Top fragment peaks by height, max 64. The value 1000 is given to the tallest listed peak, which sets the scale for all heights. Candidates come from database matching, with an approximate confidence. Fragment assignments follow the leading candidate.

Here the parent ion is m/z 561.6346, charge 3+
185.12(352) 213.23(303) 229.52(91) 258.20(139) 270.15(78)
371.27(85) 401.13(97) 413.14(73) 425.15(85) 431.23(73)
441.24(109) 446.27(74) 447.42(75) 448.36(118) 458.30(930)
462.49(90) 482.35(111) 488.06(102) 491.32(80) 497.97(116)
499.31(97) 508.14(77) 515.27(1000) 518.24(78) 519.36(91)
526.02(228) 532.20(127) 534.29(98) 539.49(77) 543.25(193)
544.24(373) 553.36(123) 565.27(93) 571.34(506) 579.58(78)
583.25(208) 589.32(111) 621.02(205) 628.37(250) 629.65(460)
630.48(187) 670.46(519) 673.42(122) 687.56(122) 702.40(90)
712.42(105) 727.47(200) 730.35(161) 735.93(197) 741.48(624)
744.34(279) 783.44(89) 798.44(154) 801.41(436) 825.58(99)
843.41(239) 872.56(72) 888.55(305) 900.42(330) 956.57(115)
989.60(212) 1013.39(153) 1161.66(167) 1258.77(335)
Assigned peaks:
a2: 185.12
b2: 213.23
y6^2: 371.27
b4: 425.15
y3-17: 441.24
y3: 458.30
y4-18: 553.36
y4: 571.34
y10-18^2: 621.02
y10^2: 629.65
y5: 670.46
y11^2: 687.56
y12^2: 735.93
y6: 741.48
y7: 888.55
y8: 989.60
y9: 1161.66
y10: 1258.77
Ranking:
1. LVPDPD(+57.02)TFAVLPWR - 70%
Measured neutral mass: 1681.882 Da

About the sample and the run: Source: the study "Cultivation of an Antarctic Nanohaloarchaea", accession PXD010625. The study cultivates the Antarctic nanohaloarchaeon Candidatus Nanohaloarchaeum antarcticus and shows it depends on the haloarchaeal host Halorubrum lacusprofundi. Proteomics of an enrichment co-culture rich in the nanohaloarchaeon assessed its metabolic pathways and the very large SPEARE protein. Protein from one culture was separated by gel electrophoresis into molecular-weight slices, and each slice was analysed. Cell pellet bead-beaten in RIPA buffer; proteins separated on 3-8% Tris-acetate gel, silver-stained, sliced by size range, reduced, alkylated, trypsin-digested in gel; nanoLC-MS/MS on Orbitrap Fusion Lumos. Sample details: run type: fraction series; organism: Candidatus Nanohaloarchaeum antarcticus with Halorubrum lacusprofundi (enrichment co-culture); material: cells (whole cell protein extract); extract: SDS-PAGE gel slice, in-gel trypsin digest; fraction: gel slice 52-95 kDa. The digestion used trypsin. Instrument used: Orbitrap Fusion Lumos. Fragment masses are of low resolution, good to about 0.5 m/z.